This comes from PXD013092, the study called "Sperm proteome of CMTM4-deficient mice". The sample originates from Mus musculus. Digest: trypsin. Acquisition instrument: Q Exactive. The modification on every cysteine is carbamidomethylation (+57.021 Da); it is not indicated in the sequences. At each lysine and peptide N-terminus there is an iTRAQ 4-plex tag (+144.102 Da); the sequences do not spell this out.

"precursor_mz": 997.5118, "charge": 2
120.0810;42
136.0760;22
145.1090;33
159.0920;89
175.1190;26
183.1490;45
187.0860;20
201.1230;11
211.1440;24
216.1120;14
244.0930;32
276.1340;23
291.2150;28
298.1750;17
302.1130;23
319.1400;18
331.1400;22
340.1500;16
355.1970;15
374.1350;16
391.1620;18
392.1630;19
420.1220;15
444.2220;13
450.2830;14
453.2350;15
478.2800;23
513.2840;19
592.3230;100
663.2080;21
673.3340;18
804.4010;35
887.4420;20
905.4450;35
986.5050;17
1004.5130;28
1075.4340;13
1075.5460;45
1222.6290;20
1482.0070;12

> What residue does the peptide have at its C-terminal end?
Asparagine (N)

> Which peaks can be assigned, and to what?
y2 = 319.1400 | y6 = 673.3340 | b3 = 478.2800 | b4 = 592.3230 | b6 = 804.4010 | b7 = 905.4450 | b8 = 1004.5130 | b9 = 1075.5460 | b10 = 1222.6290 | y2-17 = 302.1130 | b7-18 = 887.4420 | b8-18 = 986.5050 | a3 = 450.2830 | int. PI-28 = 183.1490 | int. TV = 201.1230 | int. PI = 211.1440 | int. PIS = 298.1750 | int. SGW = 331.1400 | int. PISG = 355.1970 | int. ISGW = 444.2220 | immonium F = 120.0810 | immonium Y = 136.0760 | immonium W = 159.0920 | cleaved tag = 145.1090

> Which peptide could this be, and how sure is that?
IGYNPDTVAFVPISGWN (confidence 0.99)

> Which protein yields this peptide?
Elongation factor 1-alpha 1 (Eef1a1, P10126), residues 181 to 197.

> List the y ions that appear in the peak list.
y2 and y6.